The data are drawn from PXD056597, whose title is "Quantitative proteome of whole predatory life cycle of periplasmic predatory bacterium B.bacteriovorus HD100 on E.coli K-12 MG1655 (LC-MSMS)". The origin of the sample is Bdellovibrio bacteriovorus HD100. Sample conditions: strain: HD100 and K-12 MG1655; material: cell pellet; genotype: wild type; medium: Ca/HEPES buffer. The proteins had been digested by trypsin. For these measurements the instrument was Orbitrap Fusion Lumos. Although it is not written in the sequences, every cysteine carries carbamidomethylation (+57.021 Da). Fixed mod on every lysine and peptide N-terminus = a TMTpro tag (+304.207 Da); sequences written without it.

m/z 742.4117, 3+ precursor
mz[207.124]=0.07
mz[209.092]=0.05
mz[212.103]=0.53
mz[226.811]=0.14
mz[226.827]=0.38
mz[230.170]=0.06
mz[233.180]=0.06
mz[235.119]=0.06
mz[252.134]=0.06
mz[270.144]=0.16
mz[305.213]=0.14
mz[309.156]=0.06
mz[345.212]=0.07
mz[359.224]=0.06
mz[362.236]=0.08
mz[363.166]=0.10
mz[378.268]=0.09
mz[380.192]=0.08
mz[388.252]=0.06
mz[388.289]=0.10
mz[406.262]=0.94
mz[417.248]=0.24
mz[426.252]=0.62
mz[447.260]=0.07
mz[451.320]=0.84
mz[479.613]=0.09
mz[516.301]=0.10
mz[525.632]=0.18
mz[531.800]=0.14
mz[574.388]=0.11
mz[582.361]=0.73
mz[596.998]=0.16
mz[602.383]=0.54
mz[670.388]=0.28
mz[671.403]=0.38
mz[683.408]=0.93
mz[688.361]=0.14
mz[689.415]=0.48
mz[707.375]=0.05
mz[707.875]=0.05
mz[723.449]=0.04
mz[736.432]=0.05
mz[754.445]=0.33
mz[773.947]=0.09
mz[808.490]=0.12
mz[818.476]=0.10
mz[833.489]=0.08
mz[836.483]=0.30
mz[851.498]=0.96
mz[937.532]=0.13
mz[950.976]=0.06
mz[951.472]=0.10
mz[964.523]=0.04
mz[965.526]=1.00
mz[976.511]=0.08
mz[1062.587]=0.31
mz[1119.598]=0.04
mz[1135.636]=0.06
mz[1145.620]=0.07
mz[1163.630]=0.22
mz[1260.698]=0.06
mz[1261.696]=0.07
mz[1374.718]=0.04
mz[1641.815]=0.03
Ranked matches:
* TPVSFEPTPNPATMK, almost certain
Formula: C88[13C]14H163N19[15N]4O29S | Monoisotopic mass: 2224.2059 Da | Mass error: +3.3 ppm | Intensity explained: 78% | Backbone bonds with an ion: 12 of 14 | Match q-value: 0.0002 | Protein: NifU related protein (Bd2341, Q6MKP7) | Observed mass: 2224.213 Da
Peaks accounted for:
mz[207.124]=0.07 unassigned
mz[209.092]=0.05 unassigned
mz[212.103]=0.53 int(PN)
mz[226.811]=0.14 unassigned
mz[226.827]=0.38 unassigned
mz[230.170]=0.06 unassigned
mz[233.180]=0.06 unassigned
mz[235.119]=0.06 unassigned
mz[252.134]=0.06 int(PAT-H2O)
mz[270.144]=0.16 int(PAT)
mz[305.213]=0.14 intact tag
mz[309.156]=0.06 int(PNP)
mz[345.212]=0.07 unassigned
mz[359.224]=0.06 unassigned
mz[362.236]=0.08 unassigned
mz[363.166]=0.10 unassigned
mz[378.268]=0.09 a1
mz[380.192]=0.08 int(PNPA)
mz[388.252]=0.06 unassigned
mz[388.289]=0.10 unassigned
mz[406.262]=0.94 b1
mz[417.248]=0.24 y5-H2O^2
mz[426.252]=0.62 y5^2
mz[447.260]=0.07 unassigned
mz[451.320]=0.84 y1
mz[479.613]=0.09 unassigned
mz[516.301]=0.10 unassigned
mz[525.632]=0.18 unassigned
mz[531.800]=0.14 y7^2
mz[574.388]=0.11 a3
mz[582.361]=0.73 y2
mz[596.998]=0.16 unassigned
mz[602.383]=0.54 b3
mz[670.388]=0.28 unassigned
mz[671.403]=0.38 b4-H2O
mz[683.408]=0.93 y3
mz[688.361]=0.14 unassigned
mz[689.415]=0.48 b4
mz[707.375]=0.05 unassigned
mz[707.875]=0.05 unassigned
mz[723.449]=0.04 unassigned
mz[736.432]=0.05 y4-H2O
mz[754.445]=0.33 y4
mz[773.947]=0.09 unassigned
mz[808.490]=0.12 a5
mz[818.476]=0.10 b5-H2O
mz[833.489]=0.08 y5-H2O
mz[836.483]=0.30 b5
mz[851.498]=0.96 y5
mz[937.532]=0.13 a6
mz[950.976]=0.06 unassigned
mz[951.472]=0.10 unassigned
mz[964.523]=0.04 unassigned
mz[965.526]=1.00 b6
mz[976.511]=0.08 unassigned
mz[1062.587]=0.31 b7
mz[1119.598]=0.04 unassigned
mz[1135.636]=0.06 a8
mz[1145.620]=0.07 b8-H2O
mz[1163.630]=0.22 b8
mz[1260.698]=0.06 unassigned
mz[1261.696]=0.07 unassigned
mz[1374.718]=0.04 b10
mz[1641.815]=0.03 unassigned